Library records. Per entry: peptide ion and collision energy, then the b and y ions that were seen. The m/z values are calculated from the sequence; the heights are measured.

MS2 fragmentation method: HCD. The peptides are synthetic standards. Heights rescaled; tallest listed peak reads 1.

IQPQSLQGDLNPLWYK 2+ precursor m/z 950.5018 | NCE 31
147.1128[0.57] y(1)
242.1499[1.00] b(2)
310.1761[0.56] y(2)
339.2027[0.05] b(3)
496.2554[0.64] y(3)
553.2875[0.05] y(9)^2
554.2933[0.28] b(5)
667.3774[0.10] b(6)
706.3923[0.92] y(5)
829.9305[0.34] y(14)^2
852.4574[0.02] b(8)
1048.5463[0.24] y(8)
1105.5676[0.27] y(9)
1233.6262[0.19] y(10)
1346.7103[0.08] y(11)
1433.7423[0.19] y(12)
1658.8536[0.40] y(14)

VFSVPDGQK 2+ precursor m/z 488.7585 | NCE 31
147.1128[0.51] y(1)
247.1441[0.43] b(2)
272.6399[0.04] y(5)^2
275.1714[0.07] y(2)
332.1928[0.23] y(3)
334.1761[0.13] b(3)
365.6901[0.02] y(7)^2
447.2198[0.05] y(4)
544.2725[1.00] y(5)
643.3409[0.14] y(6)
645.3243[0.01] b(6)
730.3730[0.79] y(7)
877.4414[0.18] y(8)

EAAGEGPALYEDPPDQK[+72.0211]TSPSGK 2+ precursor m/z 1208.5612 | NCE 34
147.1128[0.03] y(1)
204.1343[0.05] y(2)
291.1663[0.04] y(3)
388.2191[0.19] y(4)
475.2511[0.18] y(5)
576.2988[0.12] y(6)
683.2995[0.07] b(8)
776.4149[0.06] y(7)
796.3835[0.06] b(9)
904.4734[0.08] y(8)
959.4469[0.04] b(10)
1116.5531[0.11] y(10)
1213.6060[1.00] y(11)
1328.6328[0.10] y(12)
1620.7388[0.07] y(14)

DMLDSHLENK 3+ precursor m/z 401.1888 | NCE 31
147.1128[0.43] y(1)
247.0747[0.20] b(2)
261.1557[0.27] y(2)
320.6743[0.15] y(5)^2
360.1588[0.01] b(3)
364.1903[0.49] y(6)^2
390.1983[0.10] y(3)
421.7038[0.52] y(7)^2
475.1857[0.01] b(4)
478.2458[1.00] y(8)^2
503.2824[0.67] y(4)
528.2267[0.01] b(9)^2
543.7661[0.02] y(9)^2
640.3413[0.11] y(5)
727.3734[0.18] y(6)
842.4003[0.14] y(7)
955.4843[0.01] y(8)

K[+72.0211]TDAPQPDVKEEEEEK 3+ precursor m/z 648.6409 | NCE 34
147.1128[0.30] y(1)
276.1554[0.16] y(2)
302.1711[0.46] b(2)
357.1768[0.02] b(6)^2
405.1980[0.05] y(3)
417.1980[0.25] b(3)
460.7140[0.06] y(7)^2
488.2351[0.24] b(4)
510.2482[0.13] y(8)^2
534.2406[0.06] y(4)
567.7617[0.02] y(9)^2
585.2878[0.09] b(5)
616.2881[0.27] y(10)^2
641.3197[0.04] b(11)^2
663.2832[0.08] y(5)
680.3174[0.02] y(11)^2
713.3464[0.06] b(6)
728.8438[0.36] y(12)^2
764.3623[0.13] y(13)^2
792.3257[0.22] y(6)
821.8758[0.10] y(14)^2
872.3996[0.09] y(15)^2
920.4207[0.18] y(7)
925.4261[0.02] b(8)
1019.4891[0.19] y(8)
1134.5161[0.07] y(9)
1231.5688[1.00] y(10)
1359.6274[0.02] y(11)
1456.6802[0.07] y(12)